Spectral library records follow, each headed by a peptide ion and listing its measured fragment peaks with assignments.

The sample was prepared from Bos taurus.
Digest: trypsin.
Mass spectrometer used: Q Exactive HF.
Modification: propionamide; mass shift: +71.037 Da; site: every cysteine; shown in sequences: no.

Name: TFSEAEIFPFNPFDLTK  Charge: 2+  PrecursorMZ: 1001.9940
201.087 [11] <internal EA>, 217.081 [11] <internal SE>, 221.128 [32] <a2>, 235.108 [4] <internal FS>, 245.129 [4] <internal FP>,
248.161 [6] <y2>, 249.123 [21] <b2>, 270.108 [5] <internal SEA-H2O>, 288.119 [20] <internal SEA>, 314.173 [6] <internal AEI>,
318.145 [9] <b3-H2O>, 330.128 [4] <internal EAE>, 336.155 [7] <b3>, 346.140 [5] <internal FSE-H2O>, 359.171 [13] <internal PFN>,
360.153 [10] <internal PFD>, 361.245 [5] <y3>, 364.151 [4] <internal FSE>, 371.155 [4], 399.151 [10],
417.162 [16] <internal SEAE>, 429.176 [5], 435.187 [5] <internal FSEA>, 447.187 [12] <b4-H2O>, 465.201 [5] <b4>,
473.246 [6], 474.191 [4], 476.271 [8] <y4>, 482.188 [6], 500.206 [9],
506.237 [4] <internal FPFN>, 512.234 [6], 518.223 [16] <b5-H2O>, 519.218 [6], 530.246 [5],
536.234 [7] <b5>, 564.228 [4], 574.291 [5] <internal PFDLT>, 613.296 [4], 629.256 [10],
647.267 [26] <b6-H2O>, 665.277 [14] <b6>, 672.313 [5], 702.387 [5] <y6-H2O>, 718.320 [13] <internal PFNPFD>,
720.393 [52] <y6>, 733.341 [4], 742.340 [4], 750.362 [4] <a7>, 760.350 [9] <b7-H2O>,
778.364 [6] <b7>, 831.399 [6], 834.434 [16] <y7>, 865.388 [8], 978.475 [4],
981.505 [7] <y8>, 1060.548 [5] <y9-H2O>, 1061.528 [5] <y9-NH3>, 1078.556 [100] <y9>, 1207.615 [5] <y10-H2O>,
1225.624 [69] <y10>, 1338.710 [20] <y11>, 1467.753 [12] <y12>, 1538.793 [8] <y13>
How sure: confident

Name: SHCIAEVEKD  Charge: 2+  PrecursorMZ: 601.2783
84.081 [24] <imm K-NH3>, 86.097 [23] <imm L/I>, 101.072 [9], 104.681 [7], 129.102 [100],
133.439 [7], 161.508 [6], 167.095 [7], 175.119 [7], 195.087 [7],
208.072 [16], 225.098 [85] <b2>, 240.133 [24], 262.140 [33] <y2>, 303.569 [23],
317.135 [7], 381.379 [7], 399.143 [18] <b3>, 399.207 [17], 407.199 [11],
488.213 [8] <internal CIAE>, 497.510 [8], 583.257 [14] <b5>, 584.250 [10], 712.298 [11] <b6>,
811.379 [17] <b7>, 940.405 [17] <b8>, 977.454 [25] <y8>, 978.473 [8]
How sure: confident

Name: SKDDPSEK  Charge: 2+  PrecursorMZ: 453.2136
70.065 [6] <imm P>, 72.081 [7], 74.061 [2], 82.065 [2], 84.045 [5] <imm E-H2O>,
84.081 [18] <imm K-NH3>, 84.806 [2], 86.097 [8], 87.079 [2], 88.051 [2],
94.373 [2], 102.055 [3] <imm E>, 109.054 [2], 110.071 [5], 115.086 [2],
124.899 [2], 125.354 [2], 129.102 [100] <y1-H2O>, 130.086 [8] <y1-NH3>, 139.086 [2],
143.081 [3], 147.113 [15] <y1>, 159.076 [2], 171.112 [4], 173.093 [2],
175.120 [4], 188.099 [2], 198.124 [7] <b2-H2O>, 199.108 [3] <b2-NH3>, 212.951 [4],
212.974 [7], 216.135 [17] <b2>, 240.131 [2], 258.146 [4] <y2-H2O>, 263.274 [2],
267.669 [2], 272.126 [2] <b5++>, 276.155 [5] <y2>, 296.124 [3], 313.149 [3] <b3-H2O>,
314.137 [4] <b3-NH3>, 331.161 [4] <b3>, 347.141 [2], 350.091 [2], 352.173 [2],
354.182 [2], 359.154 [3] <internal KDD>, 363.188 [4] <y3>, 387.149 [3], 401.184 [4] <y7-NH3++>,
409.697 [7] <y7++>, 442.228 [5] <y4-H2O>, 444.204 [3] <precursor-H2O++>, 446.187 [24] <b4>, 460.240 [53] <y4>,
575.267 [7] <y5>, 664.372 [3], 690.292 [31] <y6>, 748.609 [2]
How sure: confident

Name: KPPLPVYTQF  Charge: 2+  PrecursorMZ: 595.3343
84.045 [34] <imm Q-NH3>, 84.081 [28] <imm K-NH3>, 86.097 [87] <imm L/I>, 101.071 [59] <imm Q>, 102.055 [12],
110.071 [27], 119.082 [29], 120.081 [100] <imm F>, 129.102 [67], 136.075 [83] <imm Y>,
157.134 [33], 159.092 [18], 166.086 [86] <y1>, 169.133 [11] <internal PV-CO>, 175.119 [29],
183.149 [16] <internal PL-CO>, 185.128 [31], 195.076 [10], 197.129 [27] <internal PV>, 200.139 [12],
201.123 [14], 211.144 [10] <internal PL>, 212.102 [12] <internal TQ-H2O>, 212.972 [13], 226.154 [20] <b2>,
230.112 [62] <internal TQ>, 247.107 [15] <internal YT-H2O>, 256.165 [9], 265.118 [11] <internal YT>, 267.176 [15] <b5++>,
276.135 [54] <y2-H2O>, 277.117 [48] <y2-NH3>, 294.146 [21] <y2>, 308.196 [29] <b6-NH3++>, 317.112 [16],
360.195 [21], 378.165 [17] <y3-NH3>, 391.271 [31], 395.191 [10] <y3>, 436.292 [46] <b4>,
439.756 [14] <b8-H2O++>, 443.228 [11], 448.271 [12], 461.239 [10] <internal PVYT>, 476.318 [9],
504.315 [18] <internal PPLPV>, 513.767 [13], 604.415 [11] <a6>, 624.379 [19], 632.412 [72] <b6>,
634.277 [20], 667.384 [20] <internal PPLPVY>, 747.358 [22], 750.425 [18], 767.472 [12],
795.478 [66] <b7>, 827.481 [10], 878.505 [16] <b8-H2O>, 879.525 [9], 896.518 [35] <b8>,
933.436 [10], 960.515 [18], 1004.481 [13], 1024.576 [18] <b9>
How sure: confident

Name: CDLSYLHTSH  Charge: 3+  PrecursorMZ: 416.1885
104.017 [100], 104.025 [2], 104.053 [3], 110.071 [18] <imm H>, 129.048 [2],
130.032 [13], 136.075 [13] <imm Y>, 147.058 [9] <a1>, 156.077 [16] <y1>, 159.112 [2],
173.128 [15], 175.119 [2], 183.113 [2], 185.038 [2], 185.055 [2],
187.107 [2], 187.143 [6], 201.123 [14], 205.101 [2], 216.123 [2],
223.107 [6], 225.098 [2] <y2-H2O>, 229.117 [3], 239.113 [3], 241.110 [4] <y4++>,
243.108 [7] <y2>, 244.075 [3], 251.101 [4], 282.121 [2], 283.128 [9],
290.080 [4] <b2>, 297.652 [4] <y5++>, 326.144 [2] <y3-H2O>, 344.156 [11] <y3>, 346.174 [2],
352.150 [8], 370.162 [5], 379.182 [6] <y6++>, 403.163 [2] <b3>, 413.696 [3] <y7-H2O++>,
422.699 [11] <y7++>, 432.257 [3], 435.199 [2], 460.289 [2], 463.201 [5] <y4-H2O>,
470.236 [3] <y8-H2O++>, 479.243 [6] <y8++>, 481.215 [14] <y4>, 501.246 [3] <internal SYLH>, 515.213 [4],
563.763 [5], 573.372 [2], 576.286 [2] <y5-H2O>, 591.294 [2], 594.297 [11] <y5>,
598.263 [2], 602.292 [4], 617.342 [3], 632.370 [12], 644.407 [3],
731.442 [3], 757.360 [9] <y6>, 826.376 [2] <y7-H2O>, 844.393 [11] <y7>
How sure: confident